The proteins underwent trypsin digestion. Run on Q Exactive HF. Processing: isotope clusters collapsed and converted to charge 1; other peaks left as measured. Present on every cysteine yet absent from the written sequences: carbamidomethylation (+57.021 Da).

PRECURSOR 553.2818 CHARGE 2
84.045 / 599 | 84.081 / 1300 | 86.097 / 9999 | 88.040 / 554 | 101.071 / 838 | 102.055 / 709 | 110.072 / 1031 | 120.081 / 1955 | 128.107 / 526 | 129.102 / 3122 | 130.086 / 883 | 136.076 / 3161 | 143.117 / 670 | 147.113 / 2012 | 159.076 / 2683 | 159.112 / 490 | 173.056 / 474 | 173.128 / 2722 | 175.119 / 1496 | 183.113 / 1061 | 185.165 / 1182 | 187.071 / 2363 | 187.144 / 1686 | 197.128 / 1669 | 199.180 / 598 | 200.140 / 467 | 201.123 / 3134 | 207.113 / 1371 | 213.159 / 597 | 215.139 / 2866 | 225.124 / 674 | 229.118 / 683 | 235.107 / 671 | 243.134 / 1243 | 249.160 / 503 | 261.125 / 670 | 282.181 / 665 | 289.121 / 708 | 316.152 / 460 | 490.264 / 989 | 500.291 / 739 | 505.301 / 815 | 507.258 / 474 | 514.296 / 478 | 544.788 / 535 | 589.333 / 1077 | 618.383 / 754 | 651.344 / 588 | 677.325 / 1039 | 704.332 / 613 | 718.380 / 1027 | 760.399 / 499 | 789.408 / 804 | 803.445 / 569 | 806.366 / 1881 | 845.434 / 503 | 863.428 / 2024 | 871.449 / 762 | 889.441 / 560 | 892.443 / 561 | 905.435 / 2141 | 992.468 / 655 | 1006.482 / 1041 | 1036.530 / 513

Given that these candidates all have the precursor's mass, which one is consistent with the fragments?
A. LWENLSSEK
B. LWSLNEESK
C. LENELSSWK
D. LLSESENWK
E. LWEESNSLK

C fits best.

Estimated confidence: firm
Peaks accounted for: 84.045 imm(E-H2O), 84.081 imm(K-NH3), 86.097 imm(L/I), 102.055 imm(E), 129.102 y1-H2O, 130.086 y1-NH3, 147.113 y1, 215.139 a2, 225.124 b2-H2O, 243.134 b2, 507.258 y4, 863.428 y7, 992.468 y8